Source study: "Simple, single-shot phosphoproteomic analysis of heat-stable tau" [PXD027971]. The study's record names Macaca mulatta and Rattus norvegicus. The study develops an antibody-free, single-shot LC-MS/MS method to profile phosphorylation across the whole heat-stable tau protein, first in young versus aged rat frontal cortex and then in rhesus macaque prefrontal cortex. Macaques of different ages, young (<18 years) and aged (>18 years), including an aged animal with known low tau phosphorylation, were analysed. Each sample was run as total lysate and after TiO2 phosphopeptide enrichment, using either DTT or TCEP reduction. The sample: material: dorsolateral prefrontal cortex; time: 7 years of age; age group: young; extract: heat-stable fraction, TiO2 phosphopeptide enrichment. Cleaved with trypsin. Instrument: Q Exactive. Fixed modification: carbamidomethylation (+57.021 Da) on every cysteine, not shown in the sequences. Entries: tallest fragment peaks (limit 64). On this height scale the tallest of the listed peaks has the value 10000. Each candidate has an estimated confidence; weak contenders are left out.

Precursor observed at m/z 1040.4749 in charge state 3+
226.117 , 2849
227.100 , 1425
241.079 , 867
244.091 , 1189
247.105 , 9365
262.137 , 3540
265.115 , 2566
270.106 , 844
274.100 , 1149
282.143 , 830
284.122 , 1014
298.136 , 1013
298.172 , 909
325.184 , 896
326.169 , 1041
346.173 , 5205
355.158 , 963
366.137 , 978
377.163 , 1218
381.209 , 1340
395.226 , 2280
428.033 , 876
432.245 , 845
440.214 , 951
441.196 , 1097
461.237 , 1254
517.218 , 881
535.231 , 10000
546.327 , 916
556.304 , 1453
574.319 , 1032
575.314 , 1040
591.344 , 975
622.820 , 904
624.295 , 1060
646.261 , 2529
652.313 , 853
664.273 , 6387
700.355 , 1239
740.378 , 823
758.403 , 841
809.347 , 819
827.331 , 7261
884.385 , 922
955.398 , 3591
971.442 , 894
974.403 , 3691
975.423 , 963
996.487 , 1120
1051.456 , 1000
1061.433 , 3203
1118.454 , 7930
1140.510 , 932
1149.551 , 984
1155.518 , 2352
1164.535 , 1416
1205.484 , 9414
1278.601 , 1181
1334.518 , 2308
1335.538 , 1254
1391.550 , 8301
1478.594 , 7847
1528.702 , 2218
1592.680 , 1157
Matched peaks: -
Matches: no peptide assigned